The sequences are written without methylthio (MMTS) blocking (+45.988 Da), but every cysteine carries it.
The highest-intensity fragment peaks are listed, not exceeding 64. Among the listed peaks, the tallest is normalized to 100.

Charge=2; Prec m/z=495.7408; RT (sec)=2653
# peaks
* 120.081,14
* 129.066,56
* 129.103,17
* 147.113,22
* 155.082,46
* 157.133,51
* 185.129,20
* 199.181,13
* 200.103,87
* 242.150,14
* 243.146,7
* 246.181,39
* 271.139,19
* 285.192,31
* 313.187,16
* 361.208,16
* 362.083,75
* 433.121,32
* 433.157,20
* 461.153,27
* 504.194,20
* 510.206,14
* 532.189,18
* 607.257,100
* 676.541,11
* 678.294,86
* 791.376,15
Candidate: AGAIAPCDVK (firm, 99%)
Precursor error: -0.4 ppm
Explained intensity: 81%
Neutral mass: 989.467 Da
Residues the ladder does not order: A1-G2
Identified fragments: b2 at 129.066, y1-H2O at 129.103, y1 at 147.113, int. AI-CO at 157.133, int. AI at 185.129, b3 at 200.103, int. GAI at 242.150, y2 at 246.181, a4 at 285.192, b4 at 313.187, y3 at 361.208, int. PCD at 362.083, int. APCD at 433.121, int. PCDV at 461.153, y4 at 510.206, y5 at 607.257, y6 at 678.294, y7 at 791.376

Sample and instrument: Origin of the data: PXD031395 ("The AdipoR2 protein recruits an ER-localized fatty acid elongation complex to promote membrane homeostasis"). The study covers Caenorhabditis elegans and Homo sapiens. Sample details: material: whole worms; extract: anti-HA immunoprecipitate; method: Q Exactive HF, HCD. For digestion, trypsin was used. The spectra were recorded with HCD fragmentation.